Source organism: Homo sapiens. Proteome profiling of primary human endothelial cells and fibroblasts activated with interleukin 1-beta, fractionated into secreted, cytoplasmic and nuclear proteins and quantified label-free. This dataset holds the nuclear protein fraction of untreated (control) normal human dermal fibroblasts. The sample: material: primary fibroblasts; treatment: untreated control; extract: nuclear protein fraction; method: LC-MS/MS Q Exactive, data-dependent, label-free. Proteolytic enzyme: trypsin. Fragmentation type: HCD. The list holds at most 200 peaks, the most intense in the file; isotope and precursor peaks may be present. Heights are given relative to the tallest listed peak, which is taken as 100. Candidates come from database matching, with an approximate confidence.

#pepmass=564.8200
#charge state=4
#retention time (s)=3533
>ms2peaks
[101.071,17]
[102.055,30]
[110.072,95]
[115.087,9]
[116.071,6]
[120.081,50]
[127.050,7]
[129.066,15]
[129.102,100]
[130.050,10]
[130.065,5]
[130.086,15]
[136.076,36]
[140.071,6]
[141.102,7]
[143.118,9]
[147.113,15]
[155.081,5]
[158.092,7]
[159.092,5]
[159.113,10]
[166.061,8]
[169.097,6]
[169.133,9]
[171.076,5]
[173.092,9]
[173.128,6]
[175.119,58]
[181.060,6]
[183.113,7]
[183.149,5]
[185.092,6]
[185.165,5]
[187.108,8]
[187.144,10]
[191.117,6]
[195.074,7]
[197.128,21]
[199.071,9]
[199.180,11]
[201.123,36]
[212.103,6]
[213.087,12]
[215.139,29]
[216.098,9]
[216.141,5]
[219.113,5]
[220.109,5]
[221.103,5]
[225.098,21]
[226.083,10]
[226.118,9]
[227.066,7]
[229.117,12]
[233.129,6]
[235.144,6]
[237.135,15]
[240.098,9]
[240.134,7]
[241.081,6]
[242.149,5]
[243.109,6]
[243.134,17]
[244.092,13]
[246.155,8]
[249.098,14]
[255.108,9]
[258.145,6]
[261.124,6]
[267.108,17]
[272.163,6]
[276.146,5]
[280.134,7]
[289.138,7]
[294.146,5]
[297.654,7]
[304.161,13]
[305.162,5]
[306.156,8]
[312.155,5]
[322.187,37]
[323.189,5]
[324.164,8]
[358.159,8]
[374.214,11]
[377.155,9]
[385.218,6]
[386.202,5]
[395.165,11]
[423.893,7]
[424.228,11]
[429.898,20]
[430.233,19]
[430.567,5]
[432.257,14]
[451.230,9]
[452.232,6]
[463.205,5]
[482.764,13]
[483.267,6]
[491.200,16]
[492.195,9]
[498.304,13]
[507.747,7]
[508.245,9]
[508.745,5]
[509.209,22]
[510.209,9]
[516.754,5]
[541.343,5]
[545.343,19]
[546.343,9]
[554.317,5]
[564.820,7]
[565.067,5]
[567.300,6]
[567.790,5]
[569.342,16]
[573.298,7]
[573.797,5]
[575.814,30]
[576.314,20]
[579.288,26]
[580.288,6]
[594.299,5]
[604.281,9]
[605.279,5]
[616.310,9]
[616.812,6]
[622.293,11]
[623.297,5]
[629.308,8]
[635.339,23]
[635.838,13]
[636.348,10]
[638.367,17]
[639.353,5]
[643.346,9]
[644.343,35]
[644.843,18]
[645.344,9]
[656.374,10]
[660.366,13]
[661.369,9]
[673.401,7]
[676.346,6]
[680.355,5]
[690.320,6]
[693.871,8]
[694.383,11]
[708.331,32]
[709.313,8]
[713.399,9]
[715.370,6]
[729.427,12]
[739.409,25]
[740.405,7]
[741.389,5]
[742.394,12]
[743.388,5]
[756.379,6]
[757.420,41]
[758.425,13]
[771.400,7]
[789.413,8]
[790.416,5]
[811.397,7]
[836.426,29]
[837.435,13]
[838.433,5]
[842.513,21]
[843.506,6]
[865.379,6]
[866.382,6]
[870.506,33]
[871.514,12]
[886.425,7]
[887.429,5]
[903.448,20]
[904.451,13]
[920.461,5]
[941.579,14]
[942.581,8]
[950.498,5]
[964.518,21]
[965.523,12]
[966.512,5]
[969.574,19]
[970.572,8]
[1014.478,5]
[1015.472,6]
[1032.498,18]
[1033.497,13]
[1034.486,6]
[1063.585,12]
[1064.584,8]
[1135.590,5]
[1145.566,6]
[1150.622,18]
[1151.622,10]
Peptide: DRLLASTLVHSVKKEQEFR
Confidence in the match: very high
Monoisotopic mass: 2255.2386 Da; Mass error: +5.4 ppm; Observed mass: 2255.251 Da; Order taken from the database: D1-L3
Annotated peaks:
| m/z | ion |
|---|---|
| 110.072 | Imm-H |
| 175.119 | y1 |
| 120.081 | Imm-F |
| 757.420 | b7 |
| 322.187 | y2 |
| 644.343 | y10^2 |
| 870.506 | b8 |
| 708.331 | y5 |
| 102.055 | Imm-E |
| 575.814 | y9^2 |
| 836.426 | y6 |
| 215.139 | int(TL) |
| 579.288 | y4 |
| 739.409 | b7-H2O |
| 635.339 | y10-H2O^2 |
| 842.513 | a8 |
| 964.518 | y7 |
| 225.098 | int(HS) |
| 197.128 | int(TL-H2O) |
| 429.898 | y10^3 |
| 576.314 | y9^2+i |
| 430.233 | y10^3+i |
| 969.574 | b9 |
| 644.843 | y10^2+i |
| 1150.622 | y9 |
| 101.071 | Imm-Q |
| 638.367 | b6-H2O |
| 569.342 | b5 |
| 237.135 | int(VH) |
| 941.579 | a9 |
| 498.304 | b4 |
| 837.435 | y6+i |
| 635.838 | y10-H2O^2+i |
| 758.425 | b7+i |
| 482.764 | y7^2 |
| 1063.585 | y8 |
| 965.523 | y7+i |
| 729.427 | a7 |
| 871.514 | b8+i |
| 159.113 | int(SV-CO) |
| 656.374 | b6 |
| 187.144 | int(TL-CO) |
| 1151.622 | y9+i |
| 226.118 | y3^2 |
| 255.108 | b2-NH3 |
| 451.230 | y3 |
| 645.344 | y10^2+2i |
| 942.581 | a9+i |
| 306.156 | int(VHS-H2O) |
| 187.108 | int(SV) |
| 693.871 | y11^2 |
| 1064.584 | y8+i |
| 970.572 | b9+i |
| 324.164 | int(VHS) |
| 158.092 | y1-NH3 |
| 240.134 | int(KE-H2O) |
| 564.820 | prec^4 |
| 385.218 | b3 |
| 272.163 | int(LAS) |
| 258.145 | int(KE) |
| 690.320 | y5-H2O |
| 567.300 | y9-NH3^2 |
| 483.267 | y7^2+i |
| 580.288 | y4+i |
| 169.097 | int(SV-H2O) |
| 430.567 | y10^3+2i |
| 323.189 | y2+i |
| 565.067 | prec^4+i |
| 386.202 | int(KEQ) |
| 216.141 | int(TL)+i |
| 541.343 | a5 |
| 838.433 | y6+2i |
Apparently also in the isolation window: EHQNIQDLEIENEDLKER, charge 4, m/z 563.78; its peaks: b2 267.108, y2 304.161, b3 395.165, y3 432.257, b4 509.209, y4 545.343, b5 622.293, y5 660.366, y6 789.413, b7 865.379, y7 903.448, y8 1032.498